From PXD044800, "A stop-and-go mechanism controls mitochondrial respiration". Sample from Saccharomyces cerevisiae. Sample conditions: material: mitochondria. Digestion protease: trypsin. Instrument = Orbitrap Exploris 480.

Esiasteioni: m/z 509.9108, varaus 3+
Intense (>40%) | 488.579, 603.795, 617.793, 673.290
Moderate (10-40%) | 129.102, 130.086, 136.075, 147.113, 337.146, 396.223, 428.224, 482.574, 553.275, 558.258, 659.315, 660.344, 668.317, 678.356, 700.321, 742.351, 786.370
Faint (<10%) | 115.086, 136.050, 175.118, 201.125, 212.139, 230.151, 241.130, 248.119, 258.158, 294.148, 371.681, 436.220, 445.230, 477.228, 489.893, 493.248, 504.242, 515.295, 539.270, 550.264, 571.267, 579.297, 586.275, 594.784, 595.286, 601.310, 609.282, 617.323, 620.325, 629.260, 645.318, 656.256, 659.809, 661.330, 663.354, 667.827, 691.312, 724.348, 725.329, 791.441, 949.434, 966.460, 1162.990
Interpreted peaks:
147.113  y(1) +K
294.148  y(2) +M(ox)
579.297  y(4) +RE
742.351  y(5) +Y
371.681  y(5)(2+)
428.224  y(6)(2+) +L
571.267  y(9)(2+) +GND
258.158  b(2) +TR
558.258  b(5) +EGN
673.290  b(6) +D
337.146  b(6)(2+)
786.370  b(7) +L
949.434  b(8) +Y
553.275  b(9)(2+) +R
617.793  b(10)(2+) +E
691.312  b(11)(2+) +M(ox)
129.102  y(1)-18
130.086  y(1)-17
230.151  y(2)-64
515.295  y(4)-64
678.356  y(5)-64
724.348  y(5)-18
725.329  y(5)-17
791.441  y(6)-64
396.223  y(6)-64(2+)
477.228  y(7)-17(2+)
539.270  y(9)-64(2+)
241.130  b(2)-17
656.256  b(6)-17
609.282  b(10)-17(2+)
488.579  precursor-64(3+)
504.242  precursor-17(3+)
136.075  imm(Y)
Best hit: TREGNDLYREM(ox)K, probability 0.99
Mods: oxidation on M11
Elemental formula: C62H102N20O23S
Precursor error: -2.7 ppm
Intensity explained: 70%
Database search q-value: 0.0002
Observed mass: 1526.711 Da